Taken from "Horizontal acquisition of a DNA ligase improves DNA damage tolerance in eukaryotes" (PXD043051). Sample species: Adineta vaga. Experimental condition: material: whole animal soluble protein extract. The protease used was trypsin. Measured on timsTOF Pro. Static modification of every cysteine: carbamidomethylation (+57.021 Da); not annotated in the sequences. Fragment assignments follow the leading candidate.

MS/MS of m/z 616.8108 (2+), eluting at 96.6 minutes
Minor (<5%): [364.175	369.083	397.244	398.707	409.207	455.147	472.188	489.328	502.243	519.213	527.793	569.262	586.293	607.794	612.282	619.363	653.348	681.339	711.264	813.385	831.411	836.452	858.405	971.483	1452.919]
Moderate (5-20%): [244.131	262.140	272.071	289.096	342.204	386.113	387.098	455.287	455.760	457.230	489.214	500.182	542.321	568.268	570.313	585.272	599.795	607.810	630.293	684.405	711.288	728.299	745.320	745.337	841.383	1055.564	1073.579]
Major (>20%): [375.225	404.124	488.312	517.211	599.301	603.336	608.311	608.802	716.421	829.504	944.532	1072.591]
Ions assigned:
262.140  y2
375.225  y3
488.312  y4
603.336  y5
716.421  y6
829.504  y7
944.532  y8
1072.591  y9
289.096  b2
404.124  b3
517.211  b4
630.293  b5
745.320  b6
858.405  b7
971.483  b8
244.131  y2-H2O
1055.564  y9-NH3
527.793  y9-H2O++
272.071  b2-NH3
386.113  b3-H2O
387.098  b3-NH3
500.182  b4-NH3
612.282  b5-H2O
728.299  b6-NH3
841.383  b7-NH3
489.214  a4
607.810  parent-H2O++
342.204  int. DIL
455.287  int. ILDL
457.230  int. DILD
Putative peptide: CQDILDLLDK (high)
Mods: only the fixed ones
Monoisotopic mass: 1231.6118 Da
Error: -3.9 ppm
Termini: one end was not made by the enzyme